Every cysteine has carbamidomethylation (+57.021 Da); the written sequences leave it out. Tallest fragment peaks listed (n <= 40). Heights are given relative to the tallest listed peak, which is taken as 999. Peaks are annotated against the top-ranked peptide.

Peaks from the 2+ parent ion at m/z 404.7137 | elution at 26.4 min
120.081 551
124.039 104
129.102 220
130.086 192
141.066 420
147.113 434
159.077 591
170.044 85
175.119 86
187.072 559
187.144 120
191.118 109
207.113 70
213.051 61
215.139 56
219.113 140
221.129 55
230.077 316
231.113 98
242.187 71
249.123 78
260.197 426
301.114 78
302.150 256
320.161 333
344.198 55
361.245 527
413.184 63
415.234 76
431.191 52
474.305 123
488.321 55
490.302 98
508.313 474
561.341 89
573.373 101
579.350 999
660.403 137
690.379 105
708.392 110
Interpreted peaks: y1 +K (147.113); y2 +L (260.197); y3 +T (361.245); y4 +F (508.313); y5 +A (579.350); y6 +E (708.392); b2 +[+43.0058]-GE (230.077); b3 +A (301.114); y1-H2O (129.102); y1-NH3 (130.086); y2-H2O (242.187); y4-H2O (490.302); y5-H2O (561.341); y6-H2O (690.379); internal-TL-CO (187.144); internal-AF-CO (191.118); internal-TL (215.139); internal-AF (219.113); internal-FT-CO (221.129); internal-FT-H2O (231.113); internal-FT (249.123); internal-AFT-H2O (302.150); internal-AFT (320.161); Imm-F (120.081)
Match: [+43.0058]-GEAFTLK
Confidence in the match: high
Modified residues: carbamylation on the N-terminus
Molecular formula: C36H57N9O12
Monoisotopic mass: 807.4127 Da
Share of listed intensity explained: 69%
Backbone bonds with an ion: 6 of 6
Neutral mass: 807.413 Da

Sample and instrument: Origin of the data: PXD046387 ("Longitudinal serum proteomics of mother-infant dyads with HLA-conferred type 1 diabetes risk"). Sample origin: Homo sapiens. Serum proteomes were profiled longitudinally in mother-infant dyads with HLA-conferred type 1 diabetes susceptibility, where infants were weaned to extensively hydrolyzed or regular infant formula. Maternal samples were taken in pregnancy, at delivery and postpartum, and infant samples from cord blood onward, to study feeding effects, dyad correlations and perinatal and age-related changes. Sample details: material: cord blood serum; clinical group: HLA-conferred type 1 diabetes risk; time: birth. The peptides come from proteins digested with trypsin. Instrument: Q Exactive HF (fragmentation by HCD).